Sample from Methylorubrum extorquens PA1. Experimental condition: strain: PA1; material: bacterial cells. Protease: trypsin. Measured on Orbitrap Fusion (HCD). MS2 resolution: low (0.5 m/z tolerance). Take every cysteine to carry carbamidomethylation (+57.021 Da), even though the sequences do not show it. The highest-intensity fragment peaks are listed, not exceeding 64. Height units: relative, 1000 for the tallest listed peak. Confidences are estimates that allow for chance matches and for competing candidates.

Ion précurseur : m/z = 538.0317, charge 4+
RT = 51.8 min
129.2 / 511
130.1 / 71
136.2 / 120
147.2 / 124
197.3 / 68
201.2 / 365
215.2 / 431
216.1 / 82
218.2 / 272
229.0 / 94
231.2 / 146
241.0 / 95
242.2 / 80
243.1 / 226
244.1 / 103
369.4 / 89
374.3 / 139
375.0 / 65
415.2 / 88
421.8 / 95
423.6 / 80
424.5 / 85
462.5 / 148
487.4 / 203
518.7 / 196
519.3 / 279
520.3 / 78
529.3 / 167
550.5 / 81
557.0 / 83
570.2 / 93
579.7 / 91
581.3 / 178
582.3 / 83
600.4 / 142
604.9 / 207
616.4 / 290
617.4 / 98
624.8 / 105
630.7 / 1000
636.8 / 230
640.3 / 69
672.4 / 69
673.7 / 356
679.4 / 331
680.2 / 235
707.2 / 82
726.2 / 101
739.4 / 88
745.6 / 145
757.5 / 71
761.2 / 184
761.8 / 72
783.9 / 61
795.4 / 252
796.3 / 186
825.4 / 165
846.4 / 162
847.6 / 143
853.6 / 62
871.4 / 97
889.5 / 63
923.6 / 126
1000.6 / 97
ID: LEEEKAGIAGDIKDVYAEAK
Posterior probability: 0.99
Calculated mass: 2148.0950 Da
Error: +1.2 ppm
Bond coverage: 11 of 19
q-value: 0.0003
Source protein: UPF0335 protein BK022_24425 (BK022_24425, A0A1S1P472)
Species: Methylorubrum extorquens
Explained peaks: 147.2 -> y1 | 218.2 -> y2 | 581.3 -> y5 | 795.4 -> y7 | 923.6 -> y8 | 640.3 -> y12^2 | 761.2 -> y15^2 | 889.5 -> y17^2 | 679.4 -> y19^3 | 243.1 -> b2 | 757.5 -> b7 | 129.2 -> y1-H2O | 739.4 -> b7-H2O | 215.2 -> a2 | 672.4 -> a6 | 462.5 -> y8^2 or b9-H2O^2 | 604.9 -> y11^2 or b12-H2O^2 | 136.2 -> Imm-Y | 582.3 -> y5 13C